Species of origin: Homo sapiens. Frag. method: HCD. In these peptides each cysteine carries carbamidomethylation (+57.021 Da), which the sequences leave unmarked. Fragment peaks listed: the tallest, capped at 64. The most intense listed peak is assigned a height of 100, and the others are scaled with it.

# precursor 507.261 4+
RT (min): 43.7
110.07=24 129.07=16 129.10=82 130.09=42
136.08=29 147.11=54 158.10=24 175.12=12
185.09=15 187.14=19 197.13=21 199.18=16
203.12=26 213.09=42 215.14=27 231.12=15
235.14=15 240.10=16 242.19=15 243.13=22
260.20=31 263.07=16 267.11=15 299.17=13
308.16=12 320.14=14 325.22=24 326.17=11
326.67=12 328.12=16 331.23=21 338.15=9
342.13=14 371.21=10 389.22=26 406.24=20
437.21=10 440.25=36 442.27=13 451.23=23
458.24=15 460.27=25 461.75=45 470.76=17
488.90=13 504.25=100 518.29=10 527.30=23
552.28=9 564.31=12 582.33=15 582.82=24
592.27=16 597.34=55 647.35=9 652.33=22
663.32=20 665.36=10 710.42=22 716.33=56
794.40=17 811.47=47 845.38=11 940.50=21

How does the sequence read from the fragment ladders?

Precursor m/z 507.261 at 4+ works out to 2025.015 Da neutral mass.

y ions read from the C-terminal end; the starting point is water plus a proton (19.018):
y1 147.11: +128.09 = K
y2 260.20: +113.09 = L/I
y3 331.23: +71.03 = A
y4 460.27: +129.04 = E
y5 597.34: +137.07 = H
y6 710.42: +113.08 = L/I
y7 811.47: +101.05 = T
y8 940.50: +129.03 = E
From the last y ion up to MH+: 1085.52 = unidentified residues

Start at 1.007 (a proton) and follow the b series from the N-terminus:
b2 242.19: +241.18 = a gap (could be K + L/I, in either order)
b3 389.22: +147.03 = M(+15.99)
b4 504.25: +115.03 = D
b6 716.33: +212.08 = a gap (could be D + P, in either order)
b7 845.38: +129.05 = E

b 845.38 plus y 940.50 differs from the neutral mass plus two protons by 241.15 = a gap (could be L/I + Q, in either order)

Reading, N- to C-terminus: {241.18}M[+15.9949]D{212.08}E{241.15}ETLHEALK (unresolved stretches are given as masses). Mass does not tell L from I, so L stands for either.

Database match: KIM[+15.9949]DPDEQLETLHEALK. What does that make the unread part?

The gap of 241.18 is KI, calculated 241.179.
The gap of 212.08 is PD, calculated 212.080.
The gap of 241.15 is QL, calculated 241.143.
Calculated mass 2025.009 Da; observed 2025.015 Da.

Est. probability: 99%
Matched peaks:
147.11: y1
260.20: y2
331.23: y3
460.27: y4
597.34: y5
299.17: y5++
710.42: y6
811.47: y7
406.24: y7++
940.50: y8
470.76: y8++
527.30: y9++
242.19: b2
389.22: b3
504.25: b4
716.33: b6
845.38: b7
129.10: y1-H2O
130.09: y1-NH3
442.27: y4-H2O
461.75: y8-H2O++
518.29: y9-H2O++
582.33: y10-H2O++
582.82: y10-NH3++
647.35: y11-NH3++
325.22: b3-CH4SO
371.21: b3-H2O
440.25: b4-CH4SO
652.33: b6-CH4SO
185.09: internal DP-CO
187.14: internal TL-CO
197.13: internal TL-H2O
213.09: internal DP
215.14: internal TL
243.13: internal LE
263.07: internal M[+15.9949]D
267.11: internal HE
320.14: internal HEA-H2O
328.12: internal DPD
338.15: internal HEA
342.13: internal PDE
451.23: internal LHEA
110.07: immonium H